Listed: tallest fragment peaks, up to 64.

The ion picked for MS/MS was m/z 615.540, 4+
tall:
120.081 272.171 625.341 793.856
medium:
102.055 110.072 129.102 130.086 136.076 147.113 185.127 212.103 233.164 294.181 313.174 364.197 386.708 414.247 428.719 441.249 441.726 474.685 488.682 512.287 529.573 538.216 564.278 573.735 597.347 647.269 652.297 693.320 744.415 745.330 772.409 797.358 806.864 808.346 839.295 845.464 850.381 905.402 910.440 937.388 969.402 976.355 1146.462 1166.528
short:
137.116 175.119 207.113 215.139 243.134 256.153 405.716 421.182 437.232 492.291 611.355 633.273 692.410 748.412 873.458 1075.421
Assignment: LRGSPNFTPGEHC[Carbamidomethyl]EEHVAFFK
Conf.: good
Lower-ranked matches: none in contention
Modified residues: carbamidomethylation on C13 | Elemental formula: C110H159N31O32S | Theoretical neutral mass: 2458.1488 Da | Intensity explained: 60% | Cleavages seen: 14 of 20 | Protein match: Regulator of MON1-CCZ1 complex (RMC1, Q96DM3) | Protein positions: 623-643 | Taxon: Homo sapiens | Stretches of unproven order: L1-S4, G10-E11, C13-E15
Annotation: 147.11 (y1) | 294.18 (y2) | 441.25 (y3) | 512.29 (y4) | 611.36 (y5) | 748.41 (y6) | 1166.53 (y9) | 652.30 (y10++) | 745.33 (y12++) | 793.86 (y13++) | 529.57 (y13+++) | 414.25 (b4) | 256.15 (b5++) | 625.34 (b6) | 313.17 (b6++) | 772.41 (b7) | 386.71 (b7++) | 873.46 (b8) | 437.23 (b8++) | 129.10 (y1-H2O) | 130.09 (y1-NH3) | 428.72 (b8-NH3++) | 597.35 (a6) | 744.42 (a7) | 845.46 (a8) | 212.10 (internal-PN) | 421.18 (internal-PGEH) | 102.06 (imm. E) | 110.07 (imm. H) | 120.08 (imm. F)

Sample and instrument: The sample derives from Homo sapiens. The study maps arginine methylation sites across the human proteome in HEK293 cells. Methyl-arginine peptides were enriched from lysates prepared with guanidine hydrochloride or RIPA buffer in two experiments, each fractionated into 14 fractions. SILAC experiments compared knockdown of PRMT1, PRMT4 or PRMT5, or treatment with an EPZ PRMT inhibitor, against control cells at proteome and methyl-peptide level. The sample: strain: HEK293; material: cells; extract: total proteome; method: SILAC labelling; fraction: 08. The peptides come from proteins digested with trypsin. The fragments were produced by HCD.